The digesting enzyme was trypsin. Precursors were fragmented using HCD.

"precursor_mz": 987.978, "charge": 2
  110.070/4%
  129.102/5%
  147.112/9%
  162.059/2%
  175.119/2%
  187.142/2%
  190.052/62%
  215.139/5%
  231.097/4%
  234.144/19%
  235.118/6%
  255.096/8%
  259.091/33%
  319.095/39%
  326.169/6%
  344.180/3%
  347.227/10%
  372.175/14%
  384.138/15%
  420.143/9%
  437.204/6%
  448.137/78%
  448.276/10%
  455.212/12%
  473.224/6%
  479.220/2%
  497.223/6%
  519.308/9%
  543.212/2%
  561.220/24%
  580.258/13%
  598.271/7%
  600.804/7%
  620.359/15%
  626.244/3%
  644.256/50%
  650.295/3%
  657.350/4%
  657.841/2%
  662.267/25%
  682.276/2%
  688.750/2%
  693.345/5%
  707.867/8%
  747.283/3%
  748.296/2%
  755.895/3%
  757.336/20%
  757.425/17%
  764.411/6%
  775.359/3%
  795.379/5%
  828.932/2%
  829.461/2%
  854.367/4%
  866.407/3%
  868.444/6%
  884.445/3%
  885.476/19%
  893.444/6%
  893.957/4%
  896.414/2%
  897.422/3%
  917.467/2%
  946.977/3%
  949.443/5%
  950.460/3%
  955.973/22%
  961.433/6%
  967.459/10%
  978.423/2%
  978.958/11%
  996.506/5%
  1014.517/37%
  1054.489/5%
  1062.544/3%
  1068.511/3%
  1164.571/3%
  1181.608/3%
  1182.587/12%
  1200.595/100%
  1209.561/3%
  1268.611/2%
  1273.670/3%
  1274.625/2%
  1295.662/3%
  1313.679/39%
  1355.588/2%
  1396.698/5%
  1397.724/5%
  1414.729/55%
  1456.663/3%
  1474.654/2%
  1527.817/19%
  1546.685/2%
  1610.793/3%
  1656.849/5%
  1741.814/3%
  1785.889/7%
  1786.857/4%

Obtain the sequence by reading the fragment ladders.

Since the precursor at m/z 987.978 has charge 2+, its neutral mass is 1973.941 Da.

y ladder, read from the C-terminal end, beginning with water plus a proton (19.018):
y1 147.112: +128.094 = K
y2 234.144: +87.032 = S
y3 347.227: +113.083 = L/I
y4 448.276: +101.049 = T
y5 519.308: +71.032 = A
y6 620.359: +101.051 = T
y7 757.425: +137.066 = H
y8 885.476: +128.051 = Q
y9 1014.517: +129.041 = E
y10 1200.595: +186.078 = W
y11 1313.679: +113.084 = L/I
y12 1414.729: +101.050 = T
y13 1527.817: +113.088 = L/I
y14 1656.849: +129.032 = E
y15 1785.889: +129.040 = E
From the end of the y ladder to the whole peptide (MH+): 189.06 = M(+15.99) with the terminal +42.01

b ions read from the N-terminal end; the starting point is a proton (1.007):
b1 190.052: +189.045 = M(+15.99) with the terminal +42.01
b2 319.095: +129.043 = E
b3 448.137: +129.042 = E
b4 561.220: +113.083 = L/I
b5 662.267: +101.047 = T
b6 775.359: +113.092 = L/I
b7 961.433: +186.074 = W
b? 1355.588: +394.155 = residues left unassigned
b? 1741.814: +386.226 = residues left unassigned
Beyond the last b ion, up to the whole peptide (MH+, less water): 215.12 = a mass that would fit K + S

The spectrum matches [+42.0106]-M[+15.9949]EELTIWEQHTATLSK, whose calculated mass is 1973.940 Da. The masses do not tell L from I, so that choice is not read from the ladders.

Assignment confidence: confident
Fragment annotation: 1200.595 -> y10, 448.137 -> b3, 190.052 -> b1, 1414.729 -> y12, 644.256 -> b5-H2O, 1313.679 -> y11, 319.095 -> b2, 1014.517 -> y9, 259.091 -> EE internal, 662.267 -> b5, 561.220 -> b4, 955.973 -> parent-CH4SO++, 757.336 -> b6-H2O, 885.476 -> y8, 234.144 -> y2, 1527.817 -> y13, 757.425 -> y7, 620.359 -> y6, 384.138 -> b3-CH4SO, 372.175 -> EEL internal, 1182.587 -> y10-H2O, 448.276 -> y4, 347.227 -> y3, 519.308 -> y5, 420.143 -> a3, 147.112 -> y1, 707.867 -> y12++, 255.096 -> b2-CH4SO, 1785.889 -> y15, 598.271 -> b5-CH4SO, 600.804 -> y10++, 473.224 -> EELT internal, 326.169 -> ELT-H2O internal, 868.444 -> y8-NH3, 497.223 -> b4-CH4SO, 764.411 -> y13++, 893.444 -> y15++, 961.433 -> b7, 1656.849 -> y14, 215.139 -> LT internal, 129.102 -> y1-H2O, 996.506 -> y9-H2O, 110.070 -> imm(H), 657.350 -> y11++, 231.097 -> EE-CO internal, 884.445 -> y15-H2O++, 344.180 -> ELT internal, 775.359 -> b6, 1295.662 -> y11-H2O, 755.895 -> y13-NH3++, 1741.814 -> b14, 162.059 -> a1, 1355.588 -> b10, 543.212 -> b4-H2O, 187.142 -> LT-CO internal, 828.932 -> y14++